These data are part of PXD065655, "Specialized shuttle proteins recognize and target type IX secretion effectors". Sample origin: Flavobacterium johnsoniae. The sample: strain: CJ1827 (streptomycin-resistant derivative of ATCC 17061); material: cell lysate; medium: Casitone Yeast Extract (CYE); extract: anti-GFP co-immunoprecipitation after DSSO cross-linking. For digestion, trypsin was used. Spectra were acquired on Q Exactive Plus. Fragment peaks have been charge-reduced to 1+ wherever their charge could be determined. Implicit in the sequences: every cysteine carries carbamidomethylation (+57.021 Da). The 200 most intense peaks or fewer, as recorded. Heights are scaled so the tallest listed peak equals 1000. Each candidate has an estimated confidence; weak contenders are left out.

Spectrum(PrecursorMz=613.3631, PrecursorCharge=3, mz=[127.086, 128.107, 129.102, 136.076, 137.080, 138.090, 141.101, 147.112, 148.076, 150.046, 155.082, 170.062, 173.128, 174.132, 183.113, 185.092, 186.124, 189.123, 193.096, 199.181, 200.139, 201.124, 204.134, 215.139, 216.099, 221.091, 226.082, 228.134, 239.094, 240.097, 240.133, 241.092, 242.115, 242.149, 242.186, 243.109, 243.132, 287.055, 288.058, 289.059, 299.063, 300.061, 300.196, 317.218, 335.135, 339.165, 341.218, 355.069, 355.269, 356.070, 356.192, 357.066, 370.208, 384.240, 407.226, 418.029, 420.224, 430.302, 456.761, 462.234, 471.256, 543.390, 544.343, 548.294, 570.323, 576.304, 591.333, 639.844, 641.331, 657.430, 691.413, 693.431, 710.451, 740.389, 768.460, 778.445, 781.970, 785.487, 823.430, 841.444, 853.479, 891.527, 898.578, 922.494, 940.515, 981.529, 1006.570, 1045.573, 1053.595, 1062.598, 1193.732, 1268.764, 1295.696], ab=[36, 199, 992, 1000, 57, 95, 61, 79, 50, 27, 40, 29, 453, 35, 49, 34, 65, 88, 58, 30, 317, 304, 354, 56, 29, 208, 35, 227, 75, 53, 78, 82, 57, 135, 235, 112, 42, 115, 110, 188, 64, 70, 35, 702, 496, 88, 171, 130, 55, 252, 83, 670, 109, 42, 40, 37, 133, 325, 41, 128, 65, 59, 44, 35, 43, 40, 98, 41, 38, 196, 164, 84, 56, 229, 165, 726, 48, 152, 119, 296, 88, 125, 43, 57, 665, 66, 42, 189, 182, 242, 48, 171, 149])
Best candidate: VTGPSKPSSVIQNIIKLG
Posterior probability: 99%
Modifications: none | Chemical formula: C82H144N22O25 | Matched intensity: 34% | Organism: Flavobacterium johnsoniae | Termini: one end was not made by the enzyme
Ion assignments: 189.123 = y2, 317.218 = y3, 430.302 = y4, 543.390 = y5, 657.430 = y6, 785.487 = y7, 898.578 = y8, 1268.764 = y12, 201.124 = b2, 570.323 = b6, 841.444 = b9, 940.515 = b10, 1053.595 = b11, 591.333 = b12++, 1295.696 = b13, 300.196 = y3-NH3, 768.460 = y7-NH3, 781.970 = y15-H2O++, 183.113 = b2-H2O, 240.133 = b3-H2O, 823.430 = b9-H2O, 922.494 = b10-H2O, 639.844 = b13-NH3++, 173.128 = a2, 242.115 = internal-GPS, 341.218 = internal-VIQ, 355.269 = internal-IIK, 356.192 = internal-IQN, 370.208 = internal-GPSK, 174.132 = a2 isotope